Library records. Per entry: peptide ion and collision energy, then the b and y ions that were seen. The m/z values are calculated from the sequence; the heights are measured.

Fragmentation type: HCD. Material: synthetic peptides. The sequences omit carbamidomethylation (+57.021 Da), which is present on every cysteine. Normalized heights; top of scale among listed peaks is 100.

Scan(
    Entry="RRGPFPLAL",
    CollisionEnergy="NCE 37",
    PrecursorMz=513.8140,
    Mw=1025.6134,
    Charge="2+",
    ions=[(132.102, 51.8, "y(1)"), (203.139, 45.5, "y(2)"), (234.146, 4.7, "b(4)++"), (307.680, 44.6, "b(5)++"), (313.210, 8.5, "b(2)"), (316.223, 4.6, "y(3)"), (356.206, 100.0, "b(6)++"), (370.231, 4.9, "b(3)"), (412.748, 79.6, "b(7)++"), (448.267, 45.2, "b(8)++"), (614.352, 18.7, "b(5)"), (711.405, 7.6, "b(6)"), (824.489, 10.0, "b(7)")]
)

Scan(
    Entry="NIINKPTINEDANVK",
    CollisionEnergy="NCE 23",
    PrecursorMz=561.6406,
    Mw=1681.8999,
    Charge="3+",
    ions=[(147.113, 0.5, "y(1)"), (228.134, 19.4, "b(2)"), (246.181, 0.2, "y(2)"), (338.169, 0.1, "y(6)++"), (341.218, 3.0, "b(3)"), (360.224, 0.2, "y(3)"), (391.232, 0.1, "b(7)++"), (395.190, 1.3, "y(7)++"), (431.261, 1.2, "y(4)"), (447.774, 0.3, "b(8)++"), (451.733, 0.4, "y(8)++"), (455.261, 0.2, "b(4)"), (504.795, 0.2, "b(9)++"), (546.288, 1.6, "y(5)"), (550.783, 1.2, "y(10)++"), (569.317, 0.3, "b(10)++"), (583.356, 0.1, "b(5)"), (614.830, 4.8, "y(11)++"), (671.852, 19.2, "y(12)++"), (675.331, 1.7, "y(6)"), (728.394, 100.0, "y(13)++"), (781.457, 1.5, "b(7)"), (784.936, 1.1, "y(14)++"), (789.374, 3.7, "y(7)"), (894.541, 0.5, "b(8)"), (902.458, 0.3, "y(8)"), (1003.505, 0.3, "y(9)"), (1100.558, 5.9, "y(10)"), (1228.653, 0.1, "y(11)")]
)

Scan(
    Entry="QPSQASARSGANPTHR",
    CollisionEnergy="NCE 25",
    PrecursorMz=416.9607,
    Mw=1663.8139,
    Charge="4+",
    ions=[(175.119, 10.3, "y(1)"), (255.643, 100.0, "y(4)++"), (312.178, 39.8, "y(2)"), (313.151, 7.1, "b(3)"), (385.199, 41.9, "y(11)+++"), (408.878, 62.4, "y(12)+++"), (413.226, 31.0, "y(3)"), (480.575, 10.1, "y(14)+++"), (498.260, 11.3, "y(9)++"), (510.278, 49.6, "y(4)"), (512.246, 56.6, "b(5)"), (577.295, 33.5, "y(11)++"), (612.813, 54.4, "y(12)++")]
)